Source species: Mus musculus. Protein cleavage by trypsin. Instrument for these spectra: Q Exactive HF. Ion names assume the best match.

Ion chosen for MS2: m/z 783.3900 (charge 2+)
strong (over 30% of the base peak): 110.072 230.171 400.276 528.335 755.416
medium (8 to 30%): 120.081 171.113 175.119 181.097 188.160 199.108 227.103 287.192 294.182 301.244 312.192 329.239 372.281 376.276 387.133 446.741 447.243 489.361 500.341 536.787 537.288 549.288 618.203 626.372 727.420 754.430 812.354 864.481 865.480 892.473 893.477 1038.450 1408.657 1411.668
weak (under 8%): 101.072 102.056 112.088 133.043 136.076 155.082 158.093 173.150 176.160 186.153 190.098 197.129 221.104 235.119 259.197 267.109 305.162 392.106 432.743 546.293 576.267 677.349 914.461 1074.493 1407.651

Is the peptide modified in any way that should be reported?
Yes, this peptide has a TMT 6/10/11-plex tag on the N-terminus, carbamidomethylation on C6 and carbamidomethylation on C7.

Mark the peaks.
175.119: y_1
812.354: y_6
1038.450: y_8
287.192: b_1
400.276: b_2
528.335: b_3
754.430: b_5
914.461: b_6
1074.493: b_7
158.093: y_1-NH3
305.162: y_2-NH3
259.197: a_1
372.281: a_2
500.341: a_3
387.133: int(PEC[Carbamidomethyl])
392.106: int(C[Carbamidomethyl]C[Carbamidomethyl]A)
618.203: int(PEC[Carbamidomethyl]C[Carbamidomethyl]A)
101.072: immonium Q
102.056: immonium E
112.088: immonium R-NH3
120.081: immonium F
133.043: immonium C(cam)
230.171: intact tag

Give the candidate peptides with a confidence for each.
[TMT6plex]-GLQPEC[Carbamidomethyl]C[Carbamidomethyl]AVFR (very likely, 90%)

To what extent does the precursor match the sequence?
The deviation from the calculated m/z of 783.3919 is -2.5 ppm.

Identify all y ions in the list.
y1, y6 and y8.

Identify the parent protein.
RAF proto-oncogene serine/threonine-protein kinase (Raf1, Q99N57), residues 90 to 100.

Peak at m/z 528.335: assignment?
m/z 528.335 is b_3: the first 3 residues (GLQ), charge 1+.